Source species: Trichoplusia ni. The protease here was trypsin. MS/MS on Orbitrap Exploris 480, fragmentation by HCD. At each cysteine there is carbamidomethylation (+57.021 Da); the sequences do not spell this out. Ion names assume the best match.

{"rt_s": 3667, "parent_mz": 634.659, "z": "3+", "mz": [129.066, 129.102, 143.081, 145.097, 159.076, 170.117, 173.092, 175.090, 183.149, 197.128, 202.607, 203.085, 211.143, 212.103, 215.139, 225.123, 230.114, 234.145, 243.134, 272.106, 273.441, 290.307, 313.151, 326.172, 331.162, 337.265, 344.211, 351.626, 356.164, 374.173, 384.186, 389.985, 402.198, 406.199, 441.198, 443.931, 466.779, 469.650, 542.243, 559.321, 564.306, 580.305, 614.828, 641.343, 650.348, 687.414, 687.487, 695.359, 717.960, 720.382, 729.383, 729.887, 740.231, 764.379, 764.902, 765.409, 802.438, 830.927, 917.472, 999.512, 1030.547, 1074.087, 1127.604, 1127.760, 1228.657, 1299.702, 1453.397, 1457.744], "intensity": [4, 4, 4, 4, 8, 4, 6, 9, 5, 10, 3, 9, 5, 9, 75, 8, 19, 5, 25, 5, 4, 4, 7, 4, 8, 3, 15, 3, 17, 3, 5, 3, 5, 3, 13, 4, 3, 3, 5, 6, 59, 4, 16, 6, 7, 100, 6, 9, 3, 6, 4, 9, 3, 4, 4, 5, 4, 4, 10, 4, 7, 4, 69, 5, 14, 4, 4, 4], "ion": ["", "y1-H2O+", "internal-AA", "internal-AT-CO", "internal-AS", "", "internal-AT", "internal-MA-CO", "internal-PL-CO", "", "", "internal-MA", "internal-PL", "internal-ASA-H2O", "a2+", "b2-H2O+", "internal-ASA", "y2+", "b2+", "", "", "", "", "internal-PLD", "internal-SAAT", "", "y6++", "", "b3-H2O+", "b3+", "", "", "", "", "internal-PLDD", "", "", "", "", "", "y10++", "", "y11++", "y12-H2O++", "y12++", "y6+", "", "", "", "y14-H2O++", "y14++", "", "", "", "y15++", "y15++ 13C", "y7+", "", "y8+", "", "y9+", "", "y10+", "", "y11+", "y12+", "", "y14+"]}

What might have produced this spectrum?
EIMASAATPLDDPRVTSK (0.99)

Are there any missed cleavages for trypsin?
The sequence shows 1: after R14.